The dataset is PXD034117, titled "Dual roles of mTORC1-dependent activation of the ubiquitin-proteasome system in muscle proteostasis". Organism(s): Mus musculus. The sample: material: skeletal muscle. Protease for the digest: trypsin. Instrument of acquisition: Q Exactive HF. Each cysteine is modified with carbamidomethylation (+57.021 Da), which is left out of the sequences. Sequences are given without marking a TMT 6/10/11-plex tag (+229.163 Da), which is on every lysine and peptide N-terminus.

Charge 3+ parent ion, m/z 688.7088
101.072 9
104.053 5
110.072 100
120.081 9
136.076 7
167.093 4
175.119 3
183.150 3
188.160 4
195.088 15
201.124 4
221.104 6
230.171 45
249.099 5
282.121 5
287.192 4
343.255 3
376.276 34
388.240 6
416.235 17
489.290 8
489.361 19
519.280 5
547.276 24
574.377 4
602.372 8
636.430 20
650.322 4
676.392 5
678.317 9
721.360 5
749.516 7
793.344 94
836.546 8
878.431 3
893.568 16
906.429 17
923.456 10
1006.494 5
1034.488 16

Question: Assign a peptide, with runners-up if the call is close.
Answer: GEMMDLQHGSLFLK (confident)

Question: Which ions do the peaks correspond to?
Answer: [(110.072, "Imm-H"), (793.344, "b5+"), (230.171, "whole tag"), (376.276, "y1+"), (547.276, "b3+"), (636.430, "y3+"), (489.361, "y2+"), (416.235, "b2+"), (906.429, "b6+"), (1034.488, "b7+"), (893.568, "y6+"), (195.088, "internal HG"), (120.081, "Imm-F"), (678.317, "b4+"), (101.072, "Imm-Q"), (836.546, "y5+"), (749.516, "y4+"), (388.240, "a2+"), (282.121, "internal HGS"), (1006.494, "a7+"), (104.053, "Imm-M"), (519.280, "a3+"), (287.192, "b1+"), (201.124, "internal SL"), (167.093, "internal HG-CO"), (650.322, "a4+"), (878.431, "a6+")]

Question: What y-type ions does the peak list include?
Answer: y1, y2, y3, y4, y5 and y6.

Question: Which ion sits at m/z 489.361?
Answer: Peak m/z 489.361 -> y2+: the last 2 residues (LK), charge 1+.

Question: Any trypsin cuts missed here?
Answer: No missed sites.

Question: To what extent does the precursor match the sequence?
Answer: The deviation from the calculated m/z of 688.7056 is +4.7 ppm.